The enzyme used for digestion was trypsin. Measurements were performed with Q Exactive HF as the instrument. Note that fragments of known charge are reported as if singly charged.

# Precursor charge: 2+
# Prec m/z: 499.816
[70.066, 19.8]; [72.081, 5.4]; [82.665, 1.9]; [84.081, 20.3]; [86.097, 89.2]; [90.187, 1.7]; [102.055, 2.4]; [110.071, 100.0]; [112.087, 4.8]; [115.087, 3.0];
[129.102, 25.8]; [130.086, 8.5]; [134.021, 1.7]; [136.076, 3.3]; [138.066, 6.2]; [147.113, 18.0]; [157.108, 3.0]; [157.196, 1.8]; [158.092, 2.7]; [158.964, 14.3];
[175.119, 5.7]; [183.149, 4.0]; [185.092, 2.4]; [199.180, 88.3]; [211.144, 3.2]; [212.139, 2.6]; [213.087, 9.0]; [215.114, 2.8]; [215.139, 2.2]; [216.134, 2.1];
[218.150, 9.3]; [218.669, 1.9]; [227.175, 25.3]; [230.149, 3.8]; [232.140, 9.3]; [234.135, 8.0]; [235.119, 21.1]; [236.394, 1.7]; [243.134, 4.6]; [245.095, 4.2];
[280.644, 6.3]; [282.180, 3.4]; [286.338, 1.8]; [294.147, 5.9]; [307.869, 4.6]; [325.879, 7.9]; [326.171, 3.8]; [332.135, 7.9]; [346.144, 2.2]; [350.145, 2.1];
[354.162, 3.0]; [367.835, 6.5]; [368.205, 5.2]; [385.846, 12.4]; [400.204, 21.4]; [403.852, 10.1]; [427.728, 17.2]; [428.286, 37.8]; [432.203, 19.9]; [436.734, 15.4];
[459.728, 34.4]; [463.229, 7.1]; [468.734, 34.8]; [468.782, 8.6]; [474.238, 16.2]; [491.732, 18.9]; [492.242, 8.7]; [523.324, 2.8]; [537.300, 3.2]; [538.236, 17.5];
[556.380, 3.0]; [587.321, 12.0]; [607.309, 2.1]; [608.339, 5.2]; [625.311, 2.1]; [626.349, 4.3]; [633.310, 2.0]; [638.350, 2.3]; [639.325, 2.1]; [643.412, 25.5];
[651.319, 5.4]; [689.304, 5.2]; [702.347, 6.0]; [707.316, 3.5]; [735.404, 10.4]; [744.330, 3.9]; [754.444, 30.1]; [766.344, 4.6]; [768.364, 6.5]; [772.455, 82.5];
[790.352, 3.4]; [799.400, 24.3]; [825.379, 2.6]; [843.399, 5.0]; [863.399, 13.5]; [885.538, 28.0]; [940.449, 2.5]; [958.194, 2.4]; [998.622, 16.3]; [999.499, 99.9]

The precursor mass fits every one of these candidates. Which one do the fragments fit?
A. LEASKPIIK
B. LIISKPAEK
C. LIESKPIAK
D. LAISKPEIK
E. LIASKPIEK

C
Ion matches (b and y): 4 for A, 4 for B, 8 for C, 2 for D and 4 for E.

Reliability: 99%
Explained peaks: y(1) 147.11, y(2) 218.15, y(4) 428.29, y(5) 556.38, y(6) 643.41, y(7) 772.46, y(8) 885.54, b(2) 227.18, y(1)-18 129.10, y(1)-17 130.09, y(7)-18 754.44, a(2) 199.18, precursor 998.62, internal PIA 282.18, immonium P 70.07, immonium K-17 84.08, immonium L/I 86.10, immonium E 102.06